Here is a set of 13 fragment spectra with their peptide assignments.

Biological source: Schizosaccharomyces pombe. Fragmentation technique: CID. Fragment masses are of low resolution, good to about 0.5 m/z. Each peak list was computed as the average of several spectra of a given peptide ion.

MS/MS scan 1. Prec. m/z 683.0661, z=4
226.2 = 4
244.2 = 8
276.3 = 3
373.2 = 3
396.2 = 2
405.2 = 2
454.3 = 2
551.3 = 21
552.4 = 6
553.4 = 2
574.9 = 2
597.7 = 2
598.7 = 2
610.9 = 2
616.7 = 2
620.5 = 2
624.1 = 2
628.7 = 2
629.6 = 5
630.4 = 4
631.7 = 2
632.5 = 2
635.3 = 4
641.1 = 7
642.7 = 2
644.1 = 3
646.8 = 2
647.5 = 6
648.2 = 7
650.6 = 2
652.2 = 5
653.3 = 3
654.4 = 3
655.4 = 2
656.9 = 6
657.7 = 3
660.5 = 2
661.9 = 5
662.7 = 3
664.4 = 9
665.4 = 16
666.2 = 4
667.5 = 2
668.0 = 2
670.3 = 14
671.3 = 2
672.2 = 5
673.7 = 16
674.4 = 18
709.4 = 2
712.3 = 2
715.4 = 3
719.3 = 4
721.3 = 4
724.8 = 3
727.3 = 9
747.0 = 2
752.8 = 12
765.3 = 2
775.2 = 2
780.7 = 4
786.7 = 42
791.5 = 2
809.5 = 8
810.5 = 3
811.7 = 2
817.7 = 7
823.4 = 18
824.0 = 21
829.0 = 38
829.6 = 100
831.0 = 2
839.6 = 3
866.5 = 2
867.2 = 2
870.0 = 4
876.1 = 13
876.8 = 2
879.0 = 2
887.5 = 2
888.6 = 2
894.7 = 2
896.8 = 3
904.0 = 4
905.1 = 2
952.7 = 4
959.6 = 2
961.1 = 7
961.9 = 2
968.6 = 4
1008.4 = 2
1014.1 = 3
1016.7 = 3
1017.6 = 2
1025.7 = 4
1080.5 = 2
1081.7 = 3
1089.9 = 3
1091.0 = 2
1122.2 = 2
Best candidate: NEETTKPENNEKDDFEEEPPLPK
How sure: very high, 99%
Not ruled out: -
Interpreted peaks: y2 or b2 244.2, b3 373.2, y5 551.3, y5 isotope 552.4, b18^3 727.3, y19^3 752.8, y20^3 or y13^2 786.7, y7 809.5, y7 isotope 810.5, y21^3 or b21^3 829.6, y17^2 1014.1

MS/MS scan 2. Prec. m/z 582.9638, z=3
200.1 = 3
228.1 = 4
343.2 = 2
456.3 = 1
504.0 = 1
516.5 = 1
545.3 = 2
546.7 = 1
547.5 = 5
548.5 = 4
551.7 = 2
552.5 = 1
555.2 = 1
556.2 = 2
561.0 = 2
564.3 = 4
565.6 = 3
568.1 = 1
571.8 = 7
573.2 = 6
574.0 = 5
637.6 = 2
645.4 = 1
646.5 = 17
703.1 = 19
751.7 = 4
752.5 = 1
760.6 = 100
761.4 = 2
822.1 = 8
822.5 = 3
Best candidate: NLDIERPTYENLNR
How sure: high, 90%
Not ruled out: -
Interpreted peaks: a2 200.1, b2 228.1, b3 343.2, y10^2 646.5, y11^2 703.1, y12^2 760.6

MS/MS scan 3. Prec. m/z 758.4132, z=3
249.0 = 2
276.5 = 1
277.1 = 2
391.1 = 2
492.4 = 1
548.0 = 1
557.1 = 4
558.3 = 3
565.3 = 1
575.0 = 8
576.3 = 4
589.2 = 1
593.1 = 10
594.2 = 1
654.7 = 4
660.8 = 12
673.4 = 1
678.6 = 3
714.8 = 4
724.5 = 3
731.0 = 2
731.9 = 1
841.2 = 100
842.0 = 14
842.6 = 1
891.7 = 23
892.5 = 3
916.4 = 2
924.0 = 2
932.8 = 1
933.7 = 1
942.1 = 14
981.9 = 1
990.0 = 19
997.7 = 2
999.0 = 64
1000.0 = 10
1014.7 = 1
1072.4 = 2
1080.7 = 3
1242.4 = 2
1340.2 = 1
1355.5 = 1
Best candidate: LYNTTPIDLPMEVLFGKPPK
How sure: high, 90%
Not ruled out: -
Interpreted peaks: b2 277.1, b5-H2O 575.0, b5-NH3 576.3, b5 593.1, b5 isotope 594.2, y18-NH3^3 or y18-H2O^3 660.8, y12^2 678.6, y15^2 841.2, y16^2 891.7, y17^2 942.1, y18-H2O^2 990.0, y18^2 999.0, y19^2 1080.7

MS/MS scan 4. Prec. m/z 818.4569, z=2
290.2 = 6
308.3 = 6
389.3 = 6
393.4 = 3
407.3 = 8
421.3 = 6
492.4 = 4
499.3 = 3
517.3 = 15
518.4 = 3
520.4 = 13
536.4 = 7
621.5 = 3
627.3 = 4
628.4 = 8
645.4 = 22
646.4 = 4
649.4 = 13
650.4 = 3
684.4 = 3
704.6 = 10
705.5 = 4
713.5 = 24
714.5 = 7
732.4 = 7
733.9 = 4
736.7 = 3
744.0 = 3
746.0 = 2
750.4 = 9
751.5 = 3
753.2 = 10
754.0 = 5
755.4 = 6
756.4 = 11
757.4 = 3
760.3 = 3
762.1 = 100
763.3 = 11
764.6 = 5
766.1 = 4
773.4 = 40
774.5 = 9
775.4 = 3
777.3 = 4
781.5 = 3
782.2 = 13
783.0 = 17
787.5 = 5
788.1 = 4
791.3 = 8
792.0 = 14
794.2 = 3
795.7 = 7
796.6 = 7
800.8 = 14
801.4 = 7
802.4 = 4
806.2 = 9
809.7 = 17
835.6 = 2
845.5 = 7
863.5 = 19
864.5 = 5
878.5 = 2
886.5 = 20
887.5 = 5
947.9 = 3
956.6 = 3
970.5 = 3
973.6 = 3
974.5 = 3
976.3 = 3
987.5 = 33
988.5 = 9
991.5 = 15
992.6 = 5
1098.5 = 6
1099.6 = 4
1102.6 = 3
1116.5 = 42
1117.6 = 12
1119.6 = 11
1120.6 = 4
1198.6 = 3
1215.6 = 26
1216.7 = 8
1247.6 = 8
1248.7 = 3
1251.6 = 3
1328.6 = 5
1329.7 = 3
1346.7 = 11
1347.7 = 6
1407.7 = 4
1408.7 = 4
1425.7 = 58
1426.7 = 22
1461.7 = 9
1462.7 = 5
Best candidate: LPPIVETLQQQVDR
How sure: very high, 99%
Not ruled out: -
Interpreted peaks: b3 308.3, y3 389.3, b4 421.3, a5 492.4, y4-H2O 499.3, y4 517.3, y4 isotope 518.4, b5 520.4, y5-H2O 627.3, y5 645.4, y5 isotope 646.4, b6 649.4, b6 isotope 650.4, y12-H2O^2 704.6, y12^2 713.5, b7-H2O 732.4, b7 750.4, b7 isotope 751.5, y6-H2O 755.4, y6-NH3 756.4, y6-NH3 isotope 757.4, y13^2 762.1, y6 773.4, y6 isotope 774.5, precursor-H2O^2 809.7, b8-H2O 845.5, b8 863.5, b8 isotope 864.5, y7 886.5, y7 isotope 887.5, y8-NH3 970.5, b9-H2O 973.6, b9-NH3 974.5, y8 987.5, y8 isotope 988.5, b9 991.5, b9 isotope 992.6, y9-H2O 1098.5, b10-NH3 1102.6, y9 1116.5, y9 isotope 1117.6, b10 1119.6, b10 isotope 1120.6, y10-NH3 1198.6, y10 1215.6, y10 isotope 1216.7, b11 1247.6, b11 isotope 1248.7, b12 1346.7, b12 isotope 1347.7, y12-H2O 1407.7, y12-NH3 1408.7, y12 1425.7, y12 isotope 1426.7, b13 1461.7, b13 isotope 1462.7

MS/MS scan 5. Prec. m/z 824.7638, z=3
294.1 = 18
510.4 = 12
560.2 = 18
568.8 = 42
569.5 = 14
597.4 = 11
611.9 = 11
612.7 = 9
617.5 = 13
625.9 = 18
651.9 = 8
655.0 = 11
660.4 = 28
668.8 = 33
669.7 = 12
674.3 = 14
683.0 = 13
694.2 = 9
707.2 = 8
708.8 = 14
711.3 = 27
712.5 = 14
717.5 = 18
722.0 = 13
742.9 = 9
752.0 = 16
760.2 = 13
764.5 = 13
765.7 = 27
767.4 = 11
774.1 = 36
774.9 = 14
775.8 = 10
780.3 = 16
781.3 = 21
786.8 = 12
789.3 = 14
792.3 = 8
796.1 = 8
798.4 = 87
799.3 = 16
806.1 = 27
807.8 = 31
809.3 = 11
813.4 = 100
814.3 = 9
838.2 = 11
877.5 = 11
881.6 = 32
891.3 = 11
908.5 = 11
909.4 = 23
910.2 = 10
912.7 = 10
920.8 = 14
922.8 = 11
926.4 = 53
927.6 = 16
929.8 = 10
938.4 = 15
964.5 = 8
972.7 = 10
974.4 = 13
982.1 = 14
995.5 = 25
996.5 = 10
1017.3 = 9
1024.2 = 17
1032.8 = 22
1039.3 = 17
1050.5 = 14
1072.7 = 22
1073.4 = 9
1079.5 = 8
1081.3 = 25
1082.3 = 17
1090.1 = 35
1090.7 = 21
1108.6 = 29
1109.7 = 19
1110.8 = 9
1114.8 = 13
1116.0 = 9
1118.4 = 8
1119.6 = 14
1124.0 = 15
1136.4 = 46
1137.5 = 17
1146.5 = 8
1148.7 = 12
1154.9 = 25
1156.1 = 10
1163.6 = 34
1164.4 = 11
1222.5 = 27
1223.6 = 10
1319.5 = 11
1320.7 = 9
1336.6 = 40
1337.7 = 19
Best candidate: LLELLHEFLNNPLQSNSTDFK
How sure: very high, 99%
Not ruled out: -
Interpreted peaks: y2 294.1, y4 510.4, y10^2 568.8, y5 597.4, b10^2 611.9, y11^2 625.9, b11^2 or y17^3 668.8, y12^2 683.0, y6 711.3, b12^2 717.5, b13^2 774.1, y7 798.4, y7 isotope 799.3, y14^2 813.4, b14^2 838.2, y15^2 877.5, b15^2 881.6, y8 926.4, y8 isotope 927.6, b16^2 938.4, b17^2 982.1, b8 995.5, b8 isotope 996.5, b18^2 1032.8, y9 1039.3, b19^2 1090.1, b9 1108.6, b9 isotope 1109.7, y10 1136.4, y10 isotope 1137.5, b20^2 1163.6, b10 1222.5, b10 isotope 1223.6, b11 1336.6, b11 isotope 1337.7

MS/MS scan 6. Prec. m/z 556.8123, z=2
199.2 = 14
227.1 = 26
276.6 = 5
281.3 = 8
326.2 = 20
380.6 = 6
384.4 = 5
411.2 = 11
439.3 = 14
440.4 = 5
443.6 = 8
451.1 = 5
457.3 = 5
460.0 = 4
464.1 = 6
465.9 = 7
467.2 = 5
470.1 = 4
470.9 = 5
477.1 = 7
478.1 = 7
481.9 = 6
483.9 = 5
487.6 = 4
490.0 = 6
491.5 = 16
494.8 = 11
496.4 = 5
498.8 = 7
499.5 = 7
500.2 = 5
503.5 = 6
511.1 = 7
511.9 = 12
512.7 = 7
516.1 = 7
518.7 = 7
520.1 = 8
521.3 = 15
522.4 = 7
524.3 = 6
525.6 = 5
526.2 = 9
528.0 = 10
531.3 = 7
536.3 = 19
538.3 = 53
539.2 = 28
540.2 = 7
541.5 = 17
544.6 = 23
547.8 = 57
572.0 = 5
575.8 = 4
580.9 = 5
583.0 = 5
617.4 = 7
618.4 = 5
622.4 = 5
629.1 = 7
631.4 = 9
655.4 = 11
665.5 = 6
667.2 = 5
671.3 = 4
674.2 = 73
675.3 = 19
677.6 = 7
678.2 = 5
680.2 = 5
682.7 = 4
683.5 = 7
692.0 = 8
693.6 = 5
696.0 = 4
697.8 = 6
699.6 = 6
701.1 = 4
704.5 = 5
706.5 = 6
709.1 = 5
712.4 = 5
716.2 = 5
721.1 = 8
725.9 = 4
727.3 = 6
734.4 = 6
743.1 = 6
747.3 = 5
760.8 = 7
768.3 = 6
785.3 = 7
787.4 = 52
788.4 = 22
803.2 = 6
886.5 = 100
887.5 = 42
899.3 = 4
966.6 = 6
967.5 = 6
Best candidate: ILVLGC[Carbamidomethyl]FYK
How sure: very high, 99%
Not ruled out: -
Interpreted peaks: a2 199.2, b2 227.1, b3 326.2, b4 439.3, b4 isotope 440.4, y3 457.3, b5 496.4, precursor-H2O^2 547.8, y5 674.2, y5 isotope 675.3, y6 787.4, y6 isotope 788.4, y7 886.5, y7 isotope 887.5

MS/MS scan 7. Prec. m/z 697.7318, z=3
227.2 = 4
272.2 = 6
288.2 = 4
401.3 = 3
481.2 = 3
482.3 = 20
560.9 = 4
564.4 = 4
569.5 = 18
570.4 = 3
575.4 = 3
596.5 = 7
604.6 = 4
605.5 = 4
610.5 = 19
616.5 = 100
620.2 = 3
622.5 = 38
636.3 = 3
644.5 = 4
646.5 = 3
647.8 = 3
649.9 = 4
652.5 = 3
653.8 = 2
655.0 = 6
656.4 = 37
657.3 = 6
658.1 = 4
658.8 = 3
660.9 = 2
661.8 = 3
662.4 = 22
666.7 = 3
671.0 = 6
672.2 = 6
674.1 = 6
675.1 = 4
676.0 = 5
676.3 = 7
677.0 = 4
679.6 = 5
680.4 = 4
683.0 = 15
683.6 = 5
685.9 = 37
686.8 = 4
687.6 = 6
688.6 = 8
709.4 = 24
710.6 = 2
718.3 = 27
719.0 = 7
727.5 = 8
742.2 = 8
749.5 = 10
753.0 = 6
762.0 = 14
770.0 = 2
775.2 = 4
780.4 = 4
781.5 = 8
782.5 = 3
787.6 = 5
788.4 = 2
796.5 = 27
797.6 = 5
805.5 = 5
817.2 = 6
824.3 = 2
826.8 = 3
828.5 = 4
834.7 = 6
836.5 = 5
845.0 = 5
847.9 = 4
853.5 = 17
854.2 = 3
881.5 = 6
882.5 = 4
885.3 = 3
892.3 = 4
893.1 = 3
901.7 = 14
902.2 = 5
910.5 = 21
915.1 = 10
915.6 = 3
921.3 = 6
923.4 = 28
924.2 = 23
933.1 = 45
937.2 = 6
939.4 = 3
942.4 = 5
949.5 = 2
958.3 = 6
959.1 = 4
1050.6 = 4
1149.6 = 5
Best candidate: ILPPNTLSTLVNTASSPIPR
How sure: very high, 99%
Not ruled out: -
Interpreted peaks: b2 227.2, y2 272.2, y4 482.3, y5 or y11-NH3^2 569.5, y6 656.4, y6 isotope 657.3, b13^2 683.0, y7-H2O or b14-H2O^2 709.4, b14^2 718.3, y7 727.5, b7 749.5, b15^2 762.0, b16-H2O^2 796.5, y8 828.5, b8 836.5, b18-H2O^2 901.7, b18^2 910.5, y18^2 933.1, b10 1050.6

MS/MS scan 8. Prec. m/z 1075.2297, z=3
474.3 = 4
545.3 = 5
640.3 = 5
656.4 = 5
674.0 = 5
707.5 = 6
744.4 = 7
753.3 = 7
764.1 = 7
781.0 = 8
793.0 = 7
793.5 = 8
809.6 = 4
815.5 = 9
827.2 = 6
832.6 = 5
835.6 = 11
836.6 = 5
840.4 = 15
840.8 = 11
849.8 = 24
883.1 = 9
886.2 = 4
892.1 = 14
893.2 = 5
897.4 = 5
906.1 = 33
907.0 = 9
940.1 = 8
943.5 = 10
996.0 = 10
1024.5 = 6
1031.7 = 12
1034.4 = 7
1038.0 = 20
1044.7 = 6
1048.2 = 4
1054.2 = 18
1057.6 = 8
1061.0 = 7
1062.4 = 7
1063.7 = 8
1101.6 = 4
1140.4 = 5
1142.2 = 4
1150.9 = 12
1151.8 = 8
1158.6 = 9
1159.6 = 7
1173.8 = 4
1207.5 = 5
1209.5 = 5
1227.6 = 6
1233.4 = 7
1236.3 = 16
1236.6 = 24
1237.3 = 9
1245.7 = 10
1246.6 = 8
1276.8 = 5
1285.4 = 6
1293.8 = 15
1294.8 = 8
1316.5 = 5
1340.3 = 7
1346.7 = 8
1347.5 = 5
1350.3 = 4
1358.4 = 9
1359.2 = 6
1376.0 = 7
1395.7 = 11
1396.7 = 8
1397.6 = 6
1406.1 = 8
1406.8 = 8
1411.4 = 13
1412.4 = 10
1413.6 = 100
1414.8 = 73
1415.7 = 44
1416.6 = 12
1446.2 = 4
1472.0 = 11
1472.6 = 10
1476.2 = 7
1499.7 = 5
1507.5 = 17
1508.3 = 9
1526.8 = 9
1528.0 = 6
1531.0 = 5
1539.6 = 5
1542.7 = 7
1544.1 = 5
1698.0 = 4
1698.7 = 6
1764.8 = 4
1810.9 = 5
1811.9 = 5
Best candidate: IPAINEDGLFYLITHLPASGGTGAAAQAAQQK
How sure: very high, 99%
Not ruled out: -
Interpreted peaks: y4 474.3, y5 545.3, y16^2 707.5, y7 744.4, b7 753.3, y17^2 764.1, y8 815.5, y18^2 832.6, b15^2 849.8, y19^2 883.1, b16^2 or y27^3 906.1, y10 943.5, y21^2 996.0, y11 1044.7, y12 1101.6, y23^2 1150.9, y13 1158.6, y13 isotope 1159.6, y25^2 1236.6, y14 1245.7, y14 isotope 1246.6, y26^2 1293.8, b27^2 1340.3, b12 1346.7, b12 isotope 1347.5, y27^2 1358.4, y16-H2O 1395.7, y16-H2O isotope 1396.7, b29^2 1411.4, y16 1413.6, y29^2 1472.0, y30^2 1507.5, y17 1526.8, y17 isotope 1528.0, b15 1698.0, y19 1764.8, b16 1810.9, b16 isotope 1811.9

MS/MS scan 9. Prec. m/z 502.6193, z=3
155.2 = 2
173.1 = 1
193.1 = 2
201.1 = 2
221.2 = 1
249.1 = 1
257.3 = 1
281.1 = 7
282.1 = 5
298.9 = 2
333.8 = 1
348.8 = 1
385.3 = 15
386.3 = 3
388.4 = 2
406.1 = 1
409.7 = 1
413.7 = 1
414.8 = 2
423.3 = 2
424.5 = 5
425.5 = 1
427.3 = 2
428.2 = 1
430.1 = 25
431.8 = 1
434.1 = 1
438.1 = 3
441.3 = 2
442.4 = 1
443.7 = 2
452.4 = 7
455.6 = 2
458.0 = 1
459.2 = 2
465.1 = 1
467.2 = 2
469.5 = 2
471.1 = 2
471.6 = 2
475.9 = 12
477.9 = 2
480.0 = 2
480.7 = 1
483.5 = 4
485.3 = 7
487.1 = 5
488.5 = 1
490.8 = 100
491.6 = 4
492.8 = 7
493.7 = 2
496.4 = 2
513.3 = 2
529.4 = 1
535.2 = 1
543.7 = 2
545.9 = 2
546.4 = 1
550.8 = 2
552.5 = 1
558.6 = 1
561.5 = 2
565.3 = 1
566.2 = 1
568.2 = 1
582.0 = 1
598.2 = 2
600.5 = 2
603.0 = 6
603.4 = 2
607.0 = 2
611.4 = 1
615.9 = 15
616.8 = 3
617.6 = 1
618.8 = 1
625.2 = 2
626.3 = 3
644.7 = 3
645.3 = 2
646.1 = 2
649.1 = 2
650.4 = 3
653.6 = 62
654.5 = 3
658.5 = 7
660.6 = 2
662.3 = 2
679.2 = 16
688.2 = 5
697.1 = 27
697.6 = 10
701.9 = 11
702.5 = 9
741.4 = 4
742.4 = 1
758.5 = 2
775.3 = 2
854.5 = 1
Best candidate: LSTNVHIDLQPIR
How sure: very high, 99%
Not ruled out: -
Interpreted peaks: b2 201.1, y3 385.3, y3 isotope 386.3, y11-H2O^3 430.1, y9^2 545.9, b10^2 561.5, y10^2 603.0, y5 626.3, y11^2 653.6, y12^2 697.1, y6 741.4, y6 isotope 742.4

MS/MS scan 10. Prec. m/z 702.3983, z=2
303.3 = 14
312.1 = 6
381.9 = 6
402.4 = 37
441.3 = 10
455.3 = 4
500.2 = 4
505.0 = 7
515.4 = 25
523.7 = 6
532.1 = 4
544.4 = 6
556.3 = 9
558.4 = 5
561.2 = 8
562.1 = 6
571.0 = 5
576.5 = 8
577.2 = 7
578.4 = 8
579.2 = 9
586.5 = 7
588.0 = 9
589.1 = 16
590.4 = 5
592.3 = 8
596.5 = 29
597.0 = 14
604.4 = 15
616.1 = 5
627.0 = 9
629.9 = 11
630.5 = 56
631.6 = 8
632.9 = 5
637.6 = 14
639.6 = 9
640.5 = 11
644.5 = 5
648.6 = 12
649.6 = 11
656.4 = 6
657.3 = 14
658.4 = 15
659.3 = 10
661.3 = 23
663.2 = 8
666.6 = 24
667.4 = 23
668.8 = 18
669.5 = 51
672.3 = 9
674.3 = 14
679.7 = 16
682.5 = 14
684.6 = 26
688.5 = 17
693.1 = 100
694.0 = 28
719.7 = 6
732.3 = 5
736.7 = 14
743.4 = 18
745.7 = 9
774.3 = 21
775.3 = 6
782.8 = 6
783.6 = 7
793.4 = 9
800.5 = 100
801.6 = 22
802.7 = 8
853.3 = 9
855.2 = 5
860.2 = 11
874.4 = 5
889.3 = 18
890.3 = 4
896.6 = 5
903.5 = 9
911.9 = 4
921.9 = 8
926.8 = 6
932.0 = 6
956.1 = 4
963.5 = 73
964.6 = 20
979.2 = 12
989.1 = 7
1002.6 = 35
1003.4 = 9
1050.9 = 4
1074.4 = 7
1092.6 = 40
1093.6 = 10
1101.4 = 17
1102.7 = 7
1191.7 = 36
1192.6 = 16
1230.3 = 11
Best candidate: LVVEYGLDIVQR
How sure: very high, 99%
Not ruled out: -
Interpreted peaks: y2 303.3, b3 312.1, y3 402.4, b4 441.3, y4 515.4, a5 576.5, b5-H2O 586.5, y10^2 596.5, b5 604.4, y5 630.5, y5 isotope 631.6, b6 661.3, precursor-H2O^2 693.1, y6 743.4, b7 774.3, b7 isotope 775.3, y7 800.5, y7 isotope 801.6, b8 889.3, b8 isotope 890.3, y8 963.5, y8 isotope 964.6, b9 1002.6, b9 isotope 1003.4, y9 1092.6, y9 isotope 1093.6, y10 1191.7, y10 isotope 1192.6

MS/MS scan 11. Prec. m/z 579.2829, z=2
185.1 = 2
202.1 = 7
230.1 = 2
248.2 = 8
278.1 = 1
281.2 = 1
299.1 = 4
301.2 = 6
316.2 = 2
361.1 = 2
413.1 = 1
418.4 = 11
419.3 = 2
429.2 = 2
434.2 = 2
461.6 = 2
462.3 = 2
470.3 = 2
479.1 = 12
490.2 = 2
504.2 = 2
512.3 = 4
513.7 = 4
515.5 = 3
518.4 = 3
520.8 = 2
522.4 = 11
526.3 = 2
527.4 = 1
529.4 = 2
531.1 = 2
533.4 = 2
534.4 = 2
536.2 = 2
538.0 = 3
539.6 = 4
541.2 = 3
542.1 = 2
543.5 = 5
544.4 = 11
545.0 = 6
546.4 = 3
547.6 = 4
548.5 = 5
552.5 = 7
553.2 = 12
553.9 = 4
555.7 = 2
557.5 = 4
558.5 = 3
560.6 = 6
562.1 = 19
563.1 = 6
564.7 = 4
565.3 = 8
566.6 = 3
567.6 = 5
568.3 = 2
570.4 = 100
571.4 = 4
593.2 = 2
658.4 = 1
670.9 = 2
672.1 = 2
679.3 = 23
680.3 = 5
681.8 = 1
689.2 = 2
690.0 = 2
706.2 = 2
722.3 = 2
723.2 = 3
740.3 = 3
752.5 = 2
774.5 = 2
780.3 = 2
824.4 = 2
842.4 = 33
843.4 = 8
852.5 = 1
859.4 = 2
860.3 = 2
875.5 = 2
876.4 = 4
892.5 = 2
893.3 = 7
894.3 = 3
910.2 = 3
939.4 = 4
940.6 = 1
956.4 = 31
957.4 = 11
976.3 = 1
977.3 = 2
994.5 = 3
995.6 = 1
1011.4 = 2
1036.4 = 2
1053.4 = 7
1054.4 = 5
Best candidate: NSNYNFGLTK
How sure: very high, 99%
Not ruled out: -
Interpreted peaks: b2-NH3 185.1, b2 202.1, y2 248.2, b3-NH3 299.1, b3 316.2, y3 361.1, y4 418.4, y4 isotope 419.3, b4 479.1, y9^2 522.4, y5 565.3, precursor-H2O^2 570.4, y6 679.3, y6 isotope 680.3, b6-H2O 722.3, b6-NH3 723.2, b6 740.3, y7-H2O 824.4, y7 842.4, y7 isotope 843.4, b8-NH3 893.3, b8-NH3 isotope 894.3, y8-NH3 939.4, y8-NH3 isotope 940.6, y8 956.4, y8 isotope 957.4, b9-NH3 994.5, b9-NH3 isotope 995.6

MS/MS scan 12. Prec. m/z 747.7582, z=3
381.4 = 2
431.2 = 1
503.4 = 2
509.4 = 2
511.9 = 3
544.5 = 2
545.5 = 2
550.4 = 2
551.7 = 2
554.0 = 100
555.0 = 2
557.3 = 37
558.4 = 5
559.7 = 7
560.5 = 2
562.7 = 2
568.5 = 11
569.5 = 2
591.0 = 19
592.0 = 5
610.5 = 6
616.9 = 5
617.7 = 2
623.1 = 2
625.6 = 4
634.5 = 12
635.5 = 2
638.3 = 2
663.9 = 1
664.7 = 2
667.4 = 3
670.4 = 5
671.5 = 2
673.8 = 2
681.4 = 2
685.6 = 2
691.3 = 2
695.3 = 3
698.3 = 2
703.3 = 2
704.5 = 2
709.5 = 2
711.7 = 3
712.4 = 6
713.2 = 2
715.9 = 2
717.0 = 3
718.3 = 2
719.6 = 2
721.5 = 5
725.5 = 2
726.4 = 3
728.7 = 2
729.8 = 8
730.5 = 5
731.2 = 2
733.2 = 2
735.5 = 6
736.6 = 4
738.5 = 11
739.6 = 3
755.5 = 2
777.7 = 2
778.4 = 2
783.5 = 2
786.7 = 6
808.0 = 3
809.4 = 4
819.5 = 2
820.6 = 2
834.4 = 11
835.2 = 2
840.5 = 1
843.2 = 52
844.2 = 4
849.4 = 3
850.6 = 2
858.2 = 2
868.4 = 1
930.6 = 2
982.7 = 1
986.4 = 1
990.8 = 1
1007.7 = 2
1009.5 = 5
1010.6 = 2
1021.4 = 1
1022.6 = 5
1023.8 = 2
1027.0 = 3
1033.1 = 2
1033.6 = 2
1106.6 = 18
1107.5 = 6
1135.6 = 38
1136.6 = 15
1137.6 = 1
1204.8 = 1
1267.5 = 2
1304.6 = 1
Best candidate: KLNGNEVPAVLPPELIPPSTR
How sure: very high, 99%
Not ruled out: -
Interpreted peaks: b10^2 511.9, y10^2 554.0, y5 557.3, y5 isotope 558.4, b11^2 568.5, y11^2 610.5, b12^2 616.9, y6 670.4, y6 isotope 671.5, y13^2 695.3, b7-NH3 738.5, b7-NH3 isotope 739.6, b8-H2O 834.4, b16^2 843.2, y16^2 858.2, y9 1009.5, y9 isotope 1010.6, b10 1022.6, y10 1106.6, y10 isotope 1107.5, b11 1135.6, b11 isotope 1136.6

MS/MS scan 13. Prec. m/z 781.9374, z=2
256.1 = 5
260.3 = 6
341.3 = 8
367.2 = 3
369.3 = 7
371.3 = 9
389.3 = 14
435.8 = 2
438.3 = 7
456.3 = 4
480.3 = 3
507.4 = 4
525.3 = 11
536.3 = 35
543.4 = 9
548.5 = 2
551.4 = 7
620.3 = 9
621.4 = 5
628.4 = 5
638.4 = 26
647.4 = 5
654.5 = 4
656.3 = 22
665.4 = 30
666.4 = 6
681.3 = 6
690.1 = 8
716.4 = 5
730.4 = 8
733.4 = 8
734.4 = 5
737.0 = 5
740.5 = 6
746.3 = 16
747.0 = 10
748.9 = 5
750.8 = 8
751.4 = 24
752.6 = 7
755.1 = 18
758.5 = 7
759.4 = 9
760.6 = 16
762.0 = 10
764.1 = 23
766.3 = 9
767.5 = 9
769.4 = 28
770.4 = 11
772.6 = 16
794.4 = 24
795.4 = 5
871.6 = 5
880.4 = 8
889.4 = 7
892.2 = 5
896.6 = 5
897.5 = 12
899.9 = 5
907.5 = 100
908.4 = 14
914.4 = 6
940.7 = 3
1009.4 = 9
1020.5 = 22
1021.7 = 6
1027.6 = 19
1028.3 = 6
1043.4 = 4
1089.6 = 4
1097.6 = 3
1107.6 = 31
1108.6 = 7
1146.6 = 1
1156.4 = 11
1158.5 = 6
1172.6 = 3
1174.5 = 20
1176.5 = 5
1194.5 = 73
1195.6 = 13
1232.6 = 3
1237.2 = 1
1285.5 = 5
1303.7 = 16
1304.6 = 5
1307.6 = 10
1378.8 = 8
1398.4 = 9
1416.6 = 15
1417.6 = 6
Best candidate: LAAISSILEEFELK
How sure: very high, 99%
Not ruled out: -
Interpreted peaks: b3 256.1, y2 260.3, a4 341.3, b4 369.3, y3-H2O 371.3, y3 389.3, b5-H2O 438.3, b5 456.3, b6-H2O 525.3, y4 536.3, b6 543.4, a7 628.4, b7-H2O 638.4, y5-H2O 647.4, y11^2 654.5, b7 656.3, y5 665.4, y5 isotope 666.4, y12^2 690.1, b8-H2O 751.4, b8-H2O isotope 752.6, b8 769.4, b8 isotope 770.4, y6 794.4, y6 isotope 795.4, b9-H2O 880.4, y7-H2O 889.4, y7 907.5, y7 isotope 908.4, y8 1020.5, b10 1027.6, y9-H2O 1089.6, y9 1107.6, y9 isotope 1108.6, a11 1146.6, b11 1174.5, y10 1194.5, y10 isotope 1195.6, b12 1303.7, b12 isotope 1304.6, y11 1307.6, y12 1378.8, b13 1416.6, b13 isotope 1417.6